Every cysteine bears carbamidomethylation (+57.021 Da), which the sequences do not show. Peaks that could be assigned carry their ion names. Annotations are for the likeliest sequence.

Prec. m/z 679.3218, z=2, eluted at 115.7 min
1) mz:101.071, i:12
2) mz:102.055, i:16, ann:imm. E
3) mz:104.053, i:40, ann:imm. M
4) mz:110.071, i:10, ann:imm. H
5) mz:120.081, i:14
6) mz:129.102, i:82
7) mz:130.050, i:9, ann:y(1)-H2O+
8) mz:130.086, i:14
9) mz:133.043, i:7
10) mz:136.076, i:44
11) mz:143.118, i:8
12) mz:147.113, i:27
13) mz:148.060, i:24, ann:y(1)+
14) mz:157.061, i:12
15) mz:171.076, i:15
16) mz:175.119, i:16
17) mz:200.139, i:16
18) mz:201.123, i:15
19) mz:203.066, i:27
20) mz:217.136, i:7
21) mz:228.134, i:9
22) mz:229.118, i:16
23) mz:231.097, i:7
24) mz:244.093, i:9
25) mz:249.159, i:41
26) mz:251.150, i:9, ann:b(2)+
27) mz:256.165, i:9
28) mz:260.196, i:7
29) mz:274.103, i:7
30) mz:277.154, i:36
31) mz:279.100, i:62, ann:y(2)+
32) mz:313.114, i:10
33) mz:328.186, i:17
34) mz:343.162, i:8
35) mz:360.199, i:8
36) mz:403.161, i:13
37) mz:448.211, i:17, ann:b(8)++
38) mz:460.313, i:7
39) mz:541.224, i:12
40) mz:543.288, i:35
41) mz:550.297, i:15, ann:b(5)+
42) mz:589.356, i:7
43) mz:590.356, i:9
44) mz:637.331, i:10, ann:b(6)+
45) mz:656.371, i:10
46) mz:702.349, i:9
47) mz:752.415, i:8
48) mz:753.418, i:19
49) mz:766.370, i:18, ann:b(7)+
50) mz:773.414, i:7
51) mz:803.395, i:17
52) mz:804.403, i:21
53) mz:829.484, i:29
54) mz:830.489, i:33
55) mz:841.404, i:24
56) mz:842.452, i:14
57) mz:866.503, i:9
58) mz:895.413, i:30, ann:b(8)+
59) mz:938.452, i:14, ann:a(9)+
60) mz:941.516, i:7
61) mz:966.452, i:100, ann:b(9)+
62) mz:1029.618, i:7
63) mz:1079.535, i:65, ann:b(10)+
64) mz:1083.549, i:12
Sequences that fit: {"HLEGLSEEAIME": 0.99}
Modifications: none
Calculated mass: 1356.6231 Da
Bonds covered: 8 of 11
Protein: Phosphoglycerate mutase 1 (PGAM1, P18669)
Residues: 196-207
Taxon: Homo sapiens
Observed mass: 1356.629 Da
Termini: one end was not made by the enzyme

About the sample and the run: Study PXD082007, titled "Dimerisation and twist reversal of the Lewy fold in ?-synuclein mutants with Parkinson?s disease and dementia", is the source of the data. Origin (species): Homo sapiens. The protease here was trypsin. Which fragmentation method? HCD.